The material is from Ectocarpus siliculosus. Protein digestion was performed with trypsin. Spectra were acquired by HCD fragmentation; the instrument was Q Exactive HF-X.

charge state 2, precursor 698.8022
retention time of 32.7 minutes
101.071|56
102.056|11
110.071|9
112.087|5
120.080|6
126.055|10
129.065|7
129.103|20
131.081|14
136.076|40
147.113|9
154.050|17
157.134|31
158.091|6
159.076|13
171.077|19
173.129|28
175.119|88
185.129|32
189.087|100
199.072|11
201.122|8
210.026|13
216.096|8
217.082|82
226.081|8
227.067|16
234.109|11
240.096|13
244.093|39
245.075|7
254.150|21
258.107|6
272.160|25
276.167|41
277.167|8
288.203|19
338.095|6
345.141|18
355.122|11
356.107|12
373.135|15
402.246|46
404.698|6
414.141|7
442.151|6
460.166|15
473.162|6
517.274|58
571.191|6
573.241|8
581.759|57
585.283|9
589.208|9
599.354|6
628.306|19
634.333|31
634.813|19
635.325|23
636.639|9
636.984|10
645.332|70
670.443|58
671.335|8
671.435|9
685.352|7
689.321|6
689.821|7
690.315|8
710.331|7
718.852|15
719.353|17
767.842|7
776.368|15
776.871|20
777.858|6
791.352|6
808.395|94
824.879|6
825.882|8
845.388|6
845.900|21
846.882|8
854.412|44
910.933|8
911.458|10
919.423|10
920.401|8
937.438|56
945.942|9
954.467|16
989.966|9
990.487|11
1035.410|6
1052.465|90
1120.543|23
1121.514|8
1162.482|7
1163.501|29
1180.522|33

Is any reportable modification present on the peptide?
No reportable modification.

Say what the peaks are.
175.12	y1
288.20	y2
402.25	y3
517.27	y4
645.33	y5
808.40	y6
404.70	y6^2
937.44	y7
1052.47	y8
1180.52	y9
217.08	b2
345.14	b3
460.17	b4
589.21	b5
158.09	y1-NH3
628.31	y5-NH3
919.42	y7-H2O
1163.50	y9-NH3
581.76	y9-H2O^2
199.07	b2-H2O
189.09	a2
216.10	internal-QD-CO
227.07	internal-DE-H2O
240.10	internal-EQ-H2O
244.09	internal-QD
245.08	internal-DE
258.11	internal-EQ
355.12	internal-EQD-H2O
373.14	internal-EQD
101.07	imm(Q)
102.06	imm(E)
112.09	imm(R-NH3)
136.08	imm(Y)

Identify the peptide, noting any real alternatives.
  SEQDEYQDNLR	firm, 99%

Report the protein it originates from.
Large ribosomal subunit protein uL10-like insertion domain-containing protein (Esi_0008_0075, D7G6X6), residues 81 to 91.

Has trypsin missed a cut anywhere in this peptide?
None.

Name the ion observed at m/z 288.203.
The peak at m/z 288.203 is y2: the last 2 residues (LR), charge 1+.